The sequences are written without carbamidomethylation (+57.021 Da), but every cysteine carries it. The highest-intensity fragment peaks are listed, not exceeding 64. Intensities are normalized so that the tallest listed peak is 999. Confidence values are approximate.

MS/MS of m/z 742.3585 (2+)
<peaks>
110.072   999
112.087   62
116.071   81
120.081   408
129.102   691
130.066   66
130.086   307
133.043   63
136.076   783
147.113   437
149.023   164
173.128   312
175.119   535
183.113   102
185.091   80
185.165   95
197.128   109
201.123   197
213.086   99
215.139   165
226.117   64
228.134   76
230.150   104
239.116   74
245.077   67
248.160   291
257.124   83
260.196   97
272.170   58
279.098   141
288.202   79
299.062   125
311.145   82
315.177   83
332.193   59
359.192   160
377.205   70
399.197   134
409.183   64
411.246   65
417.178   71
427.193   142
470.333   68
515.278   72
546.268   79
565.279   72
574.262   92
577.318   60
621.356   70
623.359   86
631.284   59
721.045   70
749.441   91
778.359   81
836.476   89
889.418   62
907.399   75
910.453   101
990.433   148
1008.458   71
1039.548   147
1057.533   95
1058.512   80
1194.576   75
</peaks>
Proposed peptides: {"STTHFGFETVETK": "99%"}
Chemical formula: C66H98N16O23
Calculated monoisotopic mass: 1482.6991 Da
Error: +2.3 ppm
Backbone bonds with an ion: 10 of 12
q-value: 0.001
Organism: Schistosoma mansoni
Order not fixed by the main ion series: S1-T3
Interpreted peaks: imm. H 110.07; imm. F 120.08; y1-H2O 129.10; y1-NH3 130.09; y1 147.11; y2-H2O 230.15; y2 248.16; y3-H2O 359.19; y3 377.21; a4 399.20; b4-H2O 409.18; b4 427.19; a5 546.27; b5 574.26; y5 577.32; b6 631.28; b7 778.36; b8 907.40; y8 910.45; b9-H2O 990.43; b9 1008.46; y9 1057.53; y10 1194.58

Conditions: Sample: Schistosoma mansoni. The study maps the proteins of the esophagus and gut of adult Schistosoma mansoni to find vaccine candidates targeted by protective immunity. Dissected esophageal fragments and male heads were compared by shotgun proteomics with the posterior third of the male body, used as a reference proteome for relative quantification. The sample: material: male head; time: adult, 45 days after mouse infection; sex: male. The digest was prepared with trypsin.